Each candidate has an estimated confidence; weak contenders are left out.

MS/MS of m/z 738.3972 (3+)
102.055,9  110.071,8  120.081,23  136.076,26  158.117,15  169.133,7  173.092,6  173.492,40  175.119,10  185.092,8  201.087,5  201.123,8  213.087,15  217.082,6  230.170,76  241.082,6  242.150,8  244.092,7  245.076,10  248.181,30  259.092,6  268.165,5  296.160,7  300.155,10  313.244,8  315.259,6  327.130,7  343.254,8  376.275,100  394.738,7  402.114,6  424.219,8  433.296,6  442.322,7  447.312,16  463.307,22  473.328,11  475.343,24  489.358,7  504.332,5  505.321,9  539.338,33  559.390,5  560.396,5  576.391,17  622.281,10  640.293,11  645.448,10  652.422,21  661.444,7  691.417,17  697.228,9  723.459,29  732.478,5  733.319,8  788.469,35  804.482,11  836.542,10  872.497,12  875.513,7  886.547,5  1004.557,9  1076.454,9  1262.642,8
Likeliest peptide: (+229.16)-LNFK(+72.02)AEEEYPDLSK(+229.16)
Conf.: 0.75
Precursor neutral mass: 2212.170 Da
Ion assignments: 102.055 -> imm E, 120.081 -> imm F, 136.076 -> imm Y, 230.170 -> cleaved tag, 315.259 -> a1, 343.254 -> b1, 376.275 -> y1, 394.738 -> y5^2+, 463.307 -> y2, 576.391 -> y3, 691.417 -> y4, 788.469 -> y5, 804.482 -> b4, 875.513 -> b5, 1004.557 -> b6, 1262.642 -> b8

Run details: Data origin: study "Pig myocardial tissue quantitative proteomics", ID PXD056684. The sample is from Sus scrofa domesticus. Sample conditions: strain: Large White; material: myocardial tissue. The peptides come from proteins digested with trypsin. The fragmentation method was HCD, and the measurements were made on Orbitrap Fusion.